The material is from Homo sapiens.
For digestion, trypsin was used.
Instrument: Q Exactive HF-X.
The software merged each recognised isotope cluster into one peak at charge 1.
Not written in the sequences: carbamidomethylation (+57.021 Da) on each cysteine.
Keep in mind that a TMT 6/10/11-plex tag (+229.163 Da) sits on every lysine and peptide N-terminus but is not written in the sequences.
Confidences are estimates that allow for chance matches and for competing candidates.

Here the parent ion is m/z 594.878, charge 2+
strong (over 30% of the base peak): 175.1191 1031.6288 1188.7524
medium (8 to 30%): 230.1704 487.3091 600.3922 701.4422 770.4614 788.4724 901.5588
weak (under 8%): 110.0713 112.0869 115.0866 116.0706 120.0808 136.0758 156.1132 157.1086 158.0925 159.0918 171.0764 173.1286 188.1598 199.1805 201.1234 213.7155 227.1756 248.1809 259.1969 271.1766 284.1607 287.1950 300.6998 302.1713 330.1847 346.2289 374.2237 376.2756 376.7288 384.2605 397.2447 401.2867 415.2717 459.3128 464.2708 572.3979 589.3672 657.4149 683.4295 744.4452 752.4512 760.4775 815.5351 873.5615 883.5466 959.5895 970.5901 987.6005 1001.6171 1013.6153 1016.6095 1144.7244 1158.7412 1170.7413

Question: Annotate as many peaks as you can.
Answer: immonium R-NH3 (112.0869) | y1-H2O (157.1086) | y1-NH3 (158.0925) | y1 (175.1191) | whole tag (230.1704) | a1 (259.1969) | y2-NH3 (271.1766) | internal ITS-H2O (284.1607) | b1 (287.1950) | internal ITS (302.1713) | a2 (346.2289) | b2 (374.2237) | y3-NH3 (384.2605) | y3 (401.2867) | a3 (459.3128) | b3 (487.3091) | a4 (572.3979) | y5 (589.3672) | b4 (600.3922) | b5-H2O (683.4295) | b5 (701.4422) | a6 (760.4775) | b6-H2O (770.4614) | b6 (788.4724) | y7 (815.5351) | a7 (873.5615) | b7-H2O (883.5466) | b7 (901.5588) | prec (1188.7524)

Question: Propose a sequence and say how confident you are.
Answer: GSLITSLLR
Certainty: 99%
Lower-ranked matches: none

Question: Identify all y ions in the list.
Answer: y1, y3, y5 and y7.